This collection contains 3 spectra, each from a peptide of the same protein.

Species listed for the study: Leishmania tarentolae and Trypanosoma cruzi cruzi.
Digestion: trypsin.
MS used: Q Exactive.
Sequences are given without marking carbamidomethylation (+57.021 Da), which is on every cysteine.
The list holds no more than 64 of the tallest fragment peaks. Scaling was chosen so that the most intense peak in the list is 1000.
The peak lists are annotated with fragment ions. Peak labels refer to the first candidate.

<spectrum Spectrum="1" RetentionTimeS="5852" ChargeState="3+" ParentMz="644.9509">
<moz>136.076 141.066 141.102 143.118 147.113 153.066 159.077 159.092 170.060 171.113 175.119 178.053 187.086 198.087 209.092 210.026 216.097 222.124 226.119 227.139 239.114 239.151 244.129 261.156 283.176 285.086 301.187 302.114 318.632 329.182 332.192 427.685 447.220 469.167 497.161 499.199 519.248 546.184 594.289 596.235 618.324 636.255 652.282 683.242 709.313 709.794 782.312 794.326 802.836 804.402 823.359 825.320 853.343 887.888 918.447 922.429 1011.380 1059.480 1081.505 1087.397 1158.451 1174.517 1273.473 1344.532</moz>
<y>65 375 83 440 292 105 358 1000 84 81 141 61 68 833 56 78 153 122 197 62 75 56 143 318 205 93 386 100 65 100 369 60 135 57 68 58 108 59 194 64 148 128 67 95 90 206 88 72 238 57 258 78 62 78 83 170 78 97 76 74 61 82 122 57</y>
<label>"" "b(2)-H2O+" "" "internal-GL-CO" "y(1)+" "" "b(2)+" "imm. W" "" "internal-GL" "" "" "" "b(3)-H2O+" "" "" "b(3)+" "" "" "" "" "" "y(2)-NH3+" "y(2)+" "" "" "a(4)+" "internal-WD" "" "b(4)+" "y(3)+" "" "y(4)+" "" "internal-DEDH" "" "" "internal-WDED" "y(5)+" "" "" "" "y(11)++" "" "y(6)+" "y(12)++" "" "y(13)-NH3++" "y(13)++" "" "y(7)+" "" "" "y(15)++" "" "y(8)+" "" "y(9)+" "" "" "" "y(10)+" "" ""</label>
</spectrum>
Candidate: GTGLWDEDHVNDFDANK
Probability: 99%

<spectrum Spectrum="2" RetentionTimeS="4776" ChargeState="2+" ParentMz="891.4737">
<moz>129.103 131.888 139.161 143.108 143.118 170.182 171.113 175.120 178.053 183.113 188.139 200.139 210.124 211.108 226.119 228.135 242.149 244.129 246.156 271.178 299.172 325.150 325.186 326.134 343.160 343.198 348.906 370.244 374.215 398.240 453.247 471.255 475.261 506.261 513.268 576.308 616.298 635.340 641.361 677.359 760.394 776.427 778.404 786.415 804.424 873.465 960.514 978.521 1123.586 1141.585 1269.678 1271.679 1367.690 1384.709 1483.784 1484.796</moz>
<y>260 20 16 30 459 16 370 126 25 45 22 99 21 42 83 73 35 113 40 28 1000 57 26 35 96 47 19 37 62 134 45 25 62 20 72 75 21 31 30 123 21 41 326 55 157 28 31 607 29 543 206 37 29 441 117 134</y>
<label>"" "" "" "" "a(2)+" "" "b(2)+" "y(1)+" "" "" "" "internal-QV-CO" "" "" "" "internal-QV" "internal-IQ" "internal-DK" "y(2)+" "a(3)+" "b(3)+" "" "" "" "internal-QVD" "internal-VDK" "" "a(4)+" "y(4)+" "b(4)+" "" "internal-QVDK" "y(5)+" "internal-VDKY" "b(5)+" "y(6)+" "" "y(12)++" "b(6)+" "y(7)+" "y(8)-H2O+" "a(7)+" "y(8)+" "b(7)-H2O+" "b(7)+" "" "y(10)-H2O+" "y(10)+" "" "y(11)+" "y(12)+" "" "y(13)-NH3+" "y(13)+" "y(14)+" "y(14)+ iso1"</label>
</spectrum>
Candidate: GIQVDKYSLTTTTGAAR
Probability: 99%

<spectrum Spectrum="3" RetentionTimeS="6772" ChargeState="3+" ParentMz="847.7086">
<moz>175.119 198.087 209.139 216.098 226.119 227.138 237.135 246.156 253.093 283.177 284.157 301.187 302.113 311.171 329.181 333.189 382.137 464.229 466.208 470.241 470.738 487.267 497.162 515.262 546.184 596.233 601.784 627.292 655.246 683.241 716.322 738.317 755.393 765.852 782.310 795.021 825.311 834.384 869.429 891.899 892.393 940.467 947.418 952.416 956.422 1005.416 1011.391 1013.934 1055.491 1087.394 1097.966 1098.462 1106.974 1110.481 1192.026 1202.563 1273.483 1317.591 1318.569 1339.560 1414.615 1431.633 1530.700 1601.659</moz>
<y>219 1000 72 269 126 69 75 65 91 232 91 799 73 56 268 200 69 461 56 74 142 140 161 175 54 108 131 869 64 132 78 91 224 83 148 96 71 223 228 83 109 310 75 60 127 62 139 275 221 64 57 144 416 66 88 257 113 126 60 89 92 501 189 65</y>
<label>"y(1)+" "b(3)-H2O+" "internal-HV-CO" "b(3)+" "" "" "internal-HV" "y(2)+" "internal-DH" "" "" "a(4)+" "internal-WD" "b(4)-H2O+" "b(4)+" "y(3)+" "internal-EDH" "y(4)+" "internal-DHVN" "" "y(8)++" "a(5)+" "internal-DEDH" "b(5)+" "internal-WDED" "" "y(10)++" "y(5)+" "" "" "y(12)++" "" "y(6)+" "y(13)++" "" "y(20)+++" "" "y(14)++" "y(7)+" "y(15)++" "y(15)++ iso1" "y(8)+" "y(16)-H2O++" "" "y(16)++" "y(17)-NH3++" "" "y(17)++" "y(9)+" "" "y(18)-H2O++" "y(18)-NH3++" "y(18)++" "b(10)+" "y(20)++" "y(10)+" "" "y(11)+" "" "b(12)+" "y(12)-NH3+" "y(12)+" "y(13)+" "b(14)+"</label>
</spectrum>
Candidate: GTGLWDEDHVNDFDANKYMSAR
Probability: 99%

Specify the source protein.
Uncharacterized protein (LtaPh_3301000, A0A640KPW1, Leishmania tarentolae).

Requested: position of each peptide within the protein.
GTGLWDEDHVNDFDANK (23-39), GTGLWDEDHVNDFDANKYMSAR (23-44), GIQVDKYSLTTTTGAAR (93-109).

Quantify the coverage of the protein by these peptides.
The coverage comes to 39 of 180 residues, or 22%.